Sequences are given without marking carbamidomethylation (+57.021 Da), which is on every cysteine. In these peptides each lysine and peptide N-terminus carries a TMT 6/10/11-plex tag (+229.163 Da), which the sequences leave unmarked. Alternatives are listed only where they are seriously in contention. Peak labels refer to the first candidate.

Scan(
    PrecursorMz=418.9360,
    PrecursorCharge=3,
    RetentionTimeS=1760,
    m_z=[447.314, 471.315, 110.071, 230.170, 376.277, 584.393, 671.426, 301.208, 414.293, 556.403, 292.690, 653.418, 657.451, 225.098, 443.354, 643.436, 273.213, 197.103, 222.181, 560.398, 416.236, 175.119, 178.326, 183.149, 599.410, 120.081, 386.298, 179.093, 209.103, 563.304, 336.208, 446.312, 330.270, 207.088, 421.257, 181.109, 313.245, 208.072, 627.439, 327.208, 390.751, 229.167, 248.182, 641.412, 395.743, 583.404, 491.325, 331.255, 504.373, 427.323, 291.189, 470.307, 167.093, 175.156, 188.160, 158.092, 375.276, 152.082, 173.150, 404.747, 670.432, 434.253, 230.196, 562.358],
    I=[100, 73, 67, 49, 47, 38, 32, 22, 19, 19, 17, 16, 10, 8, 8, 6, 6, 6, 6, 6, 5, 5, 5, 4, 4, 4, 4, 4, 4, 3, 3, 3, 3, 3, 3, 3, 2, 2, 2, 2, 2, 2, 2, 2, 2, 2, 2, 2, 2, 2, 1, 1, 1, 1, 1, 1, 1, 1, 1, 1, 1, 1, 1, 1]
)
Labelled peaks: y1+ +K (376.277); y2+ +A (447.314); y3++ +H (292.690); y4++ +S (336.208); y6++ +GI (421.257); b1+ +A (301.208); b2+ +L (414.293); b3+ +G (471.315); b4+ +I (584.393); b5+ +S (671.426); b6++ +H (404.747); b5-H2O+ (653.418); b6-H2O++ (395.743); a1+ (273.213); a2+ (386.298); a4+ (556.403); a5+ (643.436); HA-CO internal (181.109); SH-CO internal (197.103); SH-H2O internal (207.088); HA internal (209.103); SH internal (225.098); Imm-H (110.071); cleaved tag (230.170)
Possible identities:
1. ALGISHAK, 99%
Modified residues: only the fixed ones
Theoretical neutral mass: 1253.7862 Da
Precursor error: +0.0 ppm
Share of listed intensity explained: 83%
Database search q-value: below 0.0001
From protein: ATP-dependent RNA helicase DHX30 (DHX30, Q7L2E3)
Residues: 64-71
Precursor neutral mass: 1253.786 Da
Order taken from the database: none

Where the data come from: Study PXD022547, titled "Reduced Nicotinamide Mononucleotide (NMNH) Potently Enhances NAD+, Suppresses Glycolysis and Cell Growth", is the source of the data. Sample from Homo sapiens. Recorded for this sample: material: cultured cells. Protein cleavage by trypsin. Tandem mass spectra were obtained on Orbitrap Fusion Lumos by means of HCD fragmentation.